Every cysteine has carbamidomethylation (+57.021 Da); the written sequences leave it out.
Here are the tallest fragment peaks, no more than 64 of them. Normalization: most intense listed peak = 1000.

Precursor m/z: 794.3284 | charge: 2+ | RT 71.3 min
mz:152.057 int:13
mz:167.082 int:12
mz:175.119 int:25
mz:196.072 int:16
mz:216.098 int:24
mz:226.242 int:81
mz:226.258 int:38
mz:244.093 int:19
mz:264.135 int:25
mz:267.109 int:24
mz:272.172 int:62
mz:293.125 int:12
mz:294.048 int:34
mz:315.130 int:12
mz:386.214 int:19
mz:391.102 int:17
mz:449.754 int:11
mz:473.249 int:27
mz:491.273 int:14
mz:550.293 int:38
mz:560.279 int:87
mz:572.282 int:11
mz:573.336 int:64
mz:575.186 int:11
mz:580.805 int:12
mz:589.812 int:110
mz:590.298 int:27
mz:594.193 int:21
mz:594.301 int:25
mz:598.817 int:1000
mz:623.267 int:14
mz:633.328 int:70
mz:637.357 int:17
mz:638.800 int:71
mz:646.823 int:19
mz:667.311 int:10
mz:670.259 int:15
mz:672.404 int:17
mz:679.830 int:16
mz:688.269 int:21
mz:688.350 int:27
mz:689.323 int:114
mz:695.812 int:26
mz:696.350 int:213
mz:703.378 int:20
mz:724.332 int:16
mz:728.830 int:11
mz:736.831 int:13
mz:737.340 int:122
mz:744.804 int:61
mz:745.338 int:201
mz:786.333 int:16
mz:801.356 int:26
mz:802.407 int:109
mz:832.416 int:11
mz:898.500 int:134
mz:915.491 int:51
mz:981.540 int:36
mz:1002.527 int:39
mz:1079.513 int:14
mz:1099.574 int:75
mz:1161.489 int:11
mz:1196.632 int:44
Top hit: S[Phospho]GS[Phospho]PPSLLESSNPR 99%
PTMs: phosphorylation on S1 and phosphorylation on S3; Elemental formula: C59H100N18O29P2; Theoretical neutral mass: 1586.6379 Da; Precursor mass error: +2.7 ppm; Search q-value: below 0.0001
Fragment annotation: 175.119 is y1, 272.172 is y2, 294.048 is b3-H3PO4, 386.214 is y3, 391.102 is b4-H3PO4, 473.249 is y4, 550.293 is y10++, 560.279 is y5, 575.186 is b6-H3PO4, 589.812 is y11-H2O++, 598.817 is y11++, 633.328 is y12-H3PO4++, 637.357 is int(PPSLLE), 688.269 is b7-H3PO4, 689.323 is y6, 745.338 is precursor-H3PO4++, 801.356 is b8-H3PO4, 802.407 is y7, 915.491 is y8, 1002.527 is y9, 1099.574 is y10, 1196.632 is y11

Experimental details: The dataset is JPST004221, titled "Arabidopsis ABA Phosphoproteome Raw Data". The specimen is from Arabidopsis thaliana. The study tracks how the Arabidopsis phosphoproteome responds to abscisic acid over time in shoots and roots. Two-week-old wild-type Col-0 seedlings were treated with 50 µM ABA for 0, 15, 30 and 90 min, with three independent biological replicates per condition. Sample conditions: strain: Col-0; genotype: wild type; material: root; treatment: abscisic acid (ABA); dose: 50 µM; time: 0 min; extract: phosphopeptide enrichment (HAMMOC). The digesting enzyme was trypsin. Mass spectrometer Q Exactive, fragmentation HCD.